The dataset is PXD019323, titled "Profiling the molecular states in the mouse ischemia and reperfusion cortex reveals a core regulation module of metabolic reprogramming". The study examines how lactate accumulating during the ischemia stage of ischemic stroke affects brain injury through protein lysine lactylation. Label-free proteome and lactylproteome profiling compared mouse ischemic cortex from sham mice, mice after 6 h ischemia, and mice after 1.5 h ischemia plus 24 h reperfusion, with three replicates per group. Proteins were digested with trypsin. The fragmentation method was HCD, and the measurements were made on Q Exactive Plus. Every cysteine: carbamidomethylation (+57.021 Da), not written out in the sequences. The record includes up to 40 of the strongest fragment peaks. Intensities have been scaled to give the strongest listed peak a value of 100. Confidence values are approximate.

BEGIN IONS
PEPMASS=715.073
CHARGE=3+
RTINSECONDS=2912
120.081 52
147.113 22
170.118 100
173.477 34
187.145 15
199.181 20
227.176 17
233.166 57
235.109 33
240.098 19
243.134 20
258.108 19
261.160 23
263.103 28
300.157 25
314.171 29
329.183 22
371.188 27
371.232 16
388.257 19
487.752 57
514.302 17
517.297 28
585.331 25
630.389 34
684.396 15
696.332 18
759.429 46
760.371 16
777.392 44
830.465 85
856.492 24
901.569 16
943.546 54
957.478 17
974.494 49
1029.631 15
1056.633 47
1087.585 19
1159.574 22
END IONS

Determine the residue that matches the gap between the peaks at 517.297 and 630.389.
The distance between the peaks is 113.092, which fits the residue mass of leucine or isoleucine (L/I), 113.084.

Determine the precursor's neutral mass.
Computed: 2142.197 Da. Method: (m/z − 1.00728) × 3.

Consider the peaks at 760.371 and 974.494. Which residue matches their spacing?
The distance between the peaks is 214.123, which fits the residue mass of lysine (K) with hydroxyisobutyrylation, 214.132.

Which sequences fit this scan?
FLEQQNK[hydroxyisobutyryl]ILLAELEQLK [probable]

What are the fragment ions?
y1 147.113 | y3 388.257 | y4 517.297 | y5 630.389 | y6 759.429 | y7 830.465 | y8 943.546 | y9 1056.633 | b2 261.160 | b6 760.371 | b7 974.494 | b7^2+ 487.752 | b8 1087.585 | y3-NH3 371.232 | b7-NH3 957.478 | b11-NH3^2+ 684.396 | a2 233.166 | int IL-CO 199.181 | int IL 227.176 | int EQ-H2O 240.098 | int LE 243.134 | int EQ 258.108 | int LAE 314.171 | int NK[hydroxyisobutyryl] 329.183 | immonium F 120.081

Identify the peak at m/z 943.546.
The peak at m/z 943.546 is y8: the last 8 residues (LAELEQLK), charge 1+.

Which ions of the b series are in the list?
b2, b6, b7 and b8.

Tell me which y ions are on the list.
y1, y3, y4, y5, y6, y7, y8 and y9.

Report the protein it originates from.
Vimentin (Vim, P20152), residues 123 to 139.